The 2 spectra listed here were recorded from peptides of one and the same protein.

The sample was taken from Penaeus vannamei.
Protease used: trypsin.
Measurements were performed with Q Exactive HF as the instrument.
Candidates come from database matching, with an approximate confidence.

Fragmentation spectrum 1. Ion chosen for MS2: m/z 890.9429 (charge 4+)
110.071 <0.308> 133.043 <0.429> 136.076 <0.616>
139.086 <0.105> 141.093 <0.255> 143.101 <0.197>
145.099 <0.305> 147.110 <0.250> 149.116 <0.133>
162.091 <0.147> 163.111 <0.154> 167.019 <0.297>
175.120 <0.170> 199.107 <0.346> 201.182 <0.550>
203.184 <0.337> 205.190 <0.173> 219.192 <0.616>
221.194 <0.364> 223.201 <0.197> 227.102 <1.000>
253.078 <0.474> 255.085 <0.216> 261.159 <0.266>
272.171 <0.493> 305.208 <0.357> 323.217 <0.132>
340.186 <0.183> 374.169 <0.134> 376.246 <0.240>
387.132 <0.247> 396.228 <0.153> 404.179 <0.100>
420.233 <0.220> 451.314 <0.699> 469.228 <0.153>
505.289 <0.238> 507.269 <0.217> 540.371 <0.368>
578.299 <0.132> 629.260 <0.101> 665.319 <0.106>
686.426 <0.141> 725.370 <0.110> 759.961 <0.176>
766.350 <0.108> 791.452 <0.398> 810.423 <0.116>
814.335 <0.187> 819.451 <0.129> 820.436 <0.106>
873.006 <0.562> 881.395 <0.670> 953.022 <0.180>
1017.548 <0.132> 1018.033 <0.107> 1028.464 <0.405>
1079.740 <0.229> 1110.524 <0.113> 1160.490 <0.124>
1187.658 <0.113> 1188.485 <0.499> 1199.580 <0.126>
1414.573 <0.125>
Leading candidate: [+304.2054]-AEC[+57.0215]TDFC[+57.0215]PEIEC[+57.0215]PEFYEPVK[+304.2054]K[+304.2054]
Certainty: secure
Competing matches: none
Labelled peaks:
y1 451.314
b5 881.395
Imm-Y 136.076
y9^2 873.006
b7 1188.485
Imm-C(cam) 133.043
b6 1028.464
y4^2 540.371
int. C[+57.0215]PE 387.132
b1 376.246
b2 505.289
y4 1079.740
int. PEI 340.186
y10^2 953.022
y7^2 759.961
int. PEIE 469.228
y6^2 686.426
int. PEF 374.169
y11^2 1017.548
b9 1414.573
b3 665.319
int. PEIEC[+57.0215] 629.260

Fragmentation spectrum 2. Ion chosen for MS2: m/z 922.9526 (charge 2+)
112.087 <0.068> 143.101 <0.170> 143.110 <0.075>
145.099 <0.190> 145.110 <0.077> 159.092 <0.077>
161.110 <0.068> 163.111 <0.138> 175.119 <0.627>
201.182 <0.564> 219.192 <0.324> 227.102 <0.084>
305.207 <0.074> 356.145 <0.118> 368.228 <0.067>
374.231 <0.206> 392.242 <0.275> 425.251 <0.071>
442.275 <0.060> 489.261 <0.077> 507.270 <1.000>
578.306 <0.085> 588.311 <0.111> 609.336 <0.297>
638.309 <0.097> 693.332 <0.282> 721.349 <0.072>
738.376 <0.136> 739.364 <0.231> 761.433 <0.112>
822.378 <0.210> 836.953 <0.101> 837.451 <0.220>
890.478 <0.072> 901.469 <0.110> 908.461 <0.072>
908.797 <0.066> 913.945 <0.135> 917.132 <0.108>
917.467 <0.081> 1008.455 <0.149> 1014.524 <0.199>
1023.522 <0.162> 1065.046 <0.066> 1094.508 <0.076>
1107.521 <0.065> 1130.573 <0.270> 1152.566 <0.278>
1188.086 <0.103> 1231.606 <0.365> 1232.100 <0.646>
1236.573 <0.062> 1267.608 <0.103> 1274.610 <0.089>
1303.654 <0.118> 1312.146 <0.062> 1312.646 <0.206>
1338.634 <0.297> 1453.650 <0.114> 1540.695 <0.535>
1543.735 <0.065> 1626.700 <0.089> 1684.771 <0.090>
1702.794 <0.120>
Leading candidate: [+304.2054]-SDADEWVESFTVR
Certainty: secure
Competing matches: none
Labelled peaks:
b2 507.270
y1 175.119
y5 609.336
y11 1338.634
b4 693.332
y9 1152.566
b1 392.242
y7 837.451
b5 822.378
y8 1023.522
b6 1008.455
y6 738.376
precursor-18^2 913.945
y12 1453.650
y10 1267.608
b3 578.306
Imm-W 159.092
b2-18 489.261
y6-17 721.349
Imm-R-17 112.087
b7 1107.521
b8 1236.573

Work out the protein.
Putative hemocytin (C7M84_019118, A0A3R7P7D5).